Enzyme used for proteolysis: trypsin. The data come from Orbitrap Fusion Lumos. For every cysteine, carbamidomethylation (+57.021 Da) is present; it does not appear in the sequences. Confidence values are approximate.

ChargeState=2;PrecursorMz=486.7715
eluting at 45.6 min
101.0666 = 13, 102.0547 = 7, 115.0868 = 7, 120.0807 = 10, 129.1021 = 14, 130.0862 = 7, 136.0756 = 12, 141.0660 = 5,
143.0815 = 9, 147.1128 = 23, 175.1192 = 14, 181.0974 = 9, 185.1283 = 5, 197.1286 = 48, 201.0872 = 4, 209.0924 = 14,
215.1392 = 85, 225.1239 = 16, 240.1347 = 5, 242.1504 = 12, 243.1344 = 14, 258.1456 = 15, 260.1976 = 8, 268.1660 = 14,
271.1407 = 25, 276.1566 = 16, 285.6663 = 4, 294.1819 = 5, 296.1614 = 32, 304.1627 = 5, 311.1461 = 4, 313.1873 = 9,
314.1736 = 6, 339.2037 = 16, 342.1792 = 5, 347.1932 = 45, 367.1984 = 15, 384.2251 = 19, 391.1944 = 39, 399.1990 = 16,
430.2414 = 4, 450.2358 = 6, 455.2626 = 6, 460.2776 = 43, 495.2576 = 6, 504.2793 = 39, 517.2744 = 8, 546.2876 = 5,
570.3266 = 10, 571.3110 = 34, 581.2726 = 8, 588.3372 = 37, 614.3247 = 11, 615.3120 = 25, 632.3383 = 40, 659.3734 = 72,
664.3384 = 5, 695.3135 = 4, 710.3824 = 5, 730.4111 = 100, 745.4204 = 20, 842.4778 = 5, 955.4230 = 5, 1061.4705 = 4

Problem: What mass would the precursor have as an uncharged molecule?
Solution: First m/z − 1.00728, then × 2: 971.528 Da.

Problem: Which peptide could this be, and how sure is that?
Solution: ELAAQIAEK (99%)

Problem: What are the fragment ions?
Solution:
y1	147.1128
y2	276.1566
y3	347.1932
y4	460.2776
y5	588.3372
y6	659.3734
y7	730.4111
b2	243.1344
b3	314.1736
y1-18	129.1021
y1-17	130.0862
y2-18	258.1456
y5-18	570.3266
y5-17	571.3110
y5-18(2+)	285.6663
b2-18	225.1239
b3-18	296.1614
b4-18	367.1984
b5-18	495.2576
a1	102.0547
a2	215.1392
internal-AA-28	115.0868
internal-AA	143.0815
internal-LA	185.1283
internal-AE	201.0872
internal-QI	242.1504
internal-AAQ	271.1407
internal-AQI	313.1873
internal-LAAQ	384.2251

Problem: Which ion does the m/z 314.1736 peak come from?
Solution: m/z 314.1736 is identified as b3, representing the first 3 residues (ELA), charge 1+.

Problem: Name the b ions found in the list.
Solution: b2 and b3.

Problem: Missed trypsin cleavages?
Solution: Count: 0.

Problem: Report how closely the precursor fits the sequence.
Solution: The deviation from the calculated m/z of 486.7717 is -0.3 ppm.